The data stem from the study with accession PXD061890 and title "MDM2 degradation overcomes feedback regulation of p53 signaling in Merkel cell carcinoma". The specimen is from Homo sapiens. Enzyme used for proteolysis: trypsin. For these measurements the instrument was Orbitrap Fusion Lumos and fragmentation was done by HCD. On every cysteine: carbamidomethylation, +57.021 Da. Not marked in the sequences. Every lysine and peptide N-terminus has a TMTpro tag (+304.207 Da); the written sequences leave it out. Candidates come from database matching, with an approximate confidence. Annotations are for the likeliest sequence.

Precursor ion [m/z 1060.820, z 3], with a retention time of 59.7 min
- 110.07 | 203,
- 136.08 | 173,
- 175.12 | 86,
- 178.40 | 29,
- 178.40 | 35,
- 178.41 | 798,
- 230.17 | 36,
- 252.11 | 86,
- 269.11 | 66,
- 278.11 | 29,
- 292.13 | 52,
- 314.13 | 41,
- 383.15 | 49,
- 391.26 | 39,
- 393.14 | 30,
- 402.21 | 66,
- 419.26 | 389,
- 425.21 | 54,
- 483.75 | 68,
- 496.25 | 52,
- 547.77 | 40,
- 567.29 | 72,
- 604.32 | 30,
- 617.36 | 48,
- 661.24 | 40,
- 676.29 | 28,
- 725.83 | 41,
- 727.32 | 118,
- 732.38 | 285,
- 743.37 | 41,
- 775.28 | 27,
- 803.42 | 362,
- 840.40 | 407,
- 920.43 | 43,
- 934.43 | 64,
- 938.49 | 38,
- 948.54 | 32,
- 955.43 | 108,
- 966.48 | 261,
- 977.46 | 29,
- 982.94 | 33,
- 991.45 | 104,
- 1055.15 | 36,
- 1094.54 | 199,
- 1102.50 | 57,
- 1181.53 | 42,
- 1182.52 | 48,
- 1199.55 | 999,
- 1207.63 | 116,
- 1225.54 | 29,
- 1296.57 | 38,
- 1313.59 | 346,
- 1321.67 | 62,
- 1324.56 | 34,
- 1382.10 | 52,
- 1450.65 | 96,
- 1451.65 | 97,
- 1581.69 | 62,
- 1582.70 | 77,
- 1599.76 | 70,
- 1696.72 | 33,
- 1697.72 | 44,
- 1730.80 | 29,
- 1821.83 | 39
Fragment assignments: {"y1": 175.12, "y3": 425.21, "y4": 496.25, "y5": 567.29, "y6": 727.32, "y7": 840.40, "y8": 955.43, "y9": 1102.50, "y10": 1199.55, "y11": 1313.59, "y12": 1450.65, "y12++": 725.83, "y13": 1581.69, "y14": 1696.72, "b1": 419.26, "b3": 617.36, "b4": 732.38, "b5": 803.42, "b6": 966.48, "b7": 1094.54, "b8": 1207.63, "b9": 1321.67, "b11": 1599.76, "b12": 1730.80, "b13++": 934.43, "b14++": 991.45, "y10-NH3": 1182.52, "y11-NH3": 1296.57, "y22-NH3++": 1324.56, "b14-NH3++": 982.94, "a1": 391.26, "a6": 938.49, "precursor-NH3+++": 1055.15, "internal-HN": 252.11, "internal-MH": 269.11, "internal-NY": 278.11, "internal-YQ": 292.13, "internal-PTD": 314.13, "internal-MHN": 383.15, "internal-NYD": 393.14, "internal-PTDAYQ": 676.29, "imm. H": 110.07, "imm. Y": 136.08, "y12 isotope": 1451.65, "y13 isotope": 1582.70, "y14 isotope": 1697.72}
Candidate sequences: {"NPTDAYQLNYDMHNPFDICAASYR": "99%"}
Theoretical neutral mass: 3179.4402 Da
Share of listed intensity explained: 80%
Cleavages seen: 21 of 23
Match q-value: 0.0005
Residues the ladder does not order: P2-T3, S22-Y23